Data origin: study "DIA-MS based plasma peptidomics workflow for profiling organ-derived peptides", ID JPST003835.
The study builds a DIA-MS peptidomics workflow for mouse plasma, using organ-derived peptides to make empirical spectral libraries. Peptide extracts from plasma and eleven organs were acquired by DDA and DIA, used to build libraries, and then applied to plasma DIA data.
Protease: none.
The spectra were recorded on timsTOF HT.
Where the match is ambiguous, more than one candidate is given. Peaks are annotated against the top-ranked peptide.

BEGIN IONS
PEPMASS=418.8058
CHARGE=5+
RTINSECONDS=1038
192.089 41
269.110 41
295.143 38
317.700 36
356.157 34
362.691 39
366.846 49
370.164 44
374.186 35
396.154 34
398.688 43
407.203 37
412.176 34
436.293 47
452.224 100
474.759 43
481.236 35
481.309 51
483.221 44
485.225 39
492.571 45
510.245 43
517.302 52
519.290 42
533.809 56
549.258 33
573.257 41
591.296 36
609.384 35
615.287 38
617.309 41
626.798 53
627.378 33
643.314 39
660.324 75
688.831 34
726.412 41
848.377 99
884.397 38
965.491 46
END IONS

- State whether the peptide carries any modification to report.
  No, there is none to report.

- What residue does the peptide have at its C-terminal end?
  R, that is, arginine.

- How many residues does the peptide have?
  Peptide length = 18 residues.

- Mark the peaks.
  452.224: y3, 848.377: y7, 660.324: y5, 366.846: y9^3+, 617.309: b6, 295.143: y4^2+, 615.287: y10^2+, 481.236: y8^2+, 688.831: y11^2+

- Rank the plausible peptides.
  ALGHHTPFMHLGMAHNYR (prob. 99%)

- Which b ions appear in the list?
  b6.

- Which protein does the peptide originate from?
  Alpha-aminoadipic semialdehyde synthase, mitochondrial (Aass, Q99K67), residues 172 to 189.

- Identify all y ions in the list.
  y3, y4, y5, y7, y8, y9, y10 and y11.

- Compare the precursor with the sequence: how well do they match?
  The error is +1.9 ppm, given a calculated m/z of 418.8050.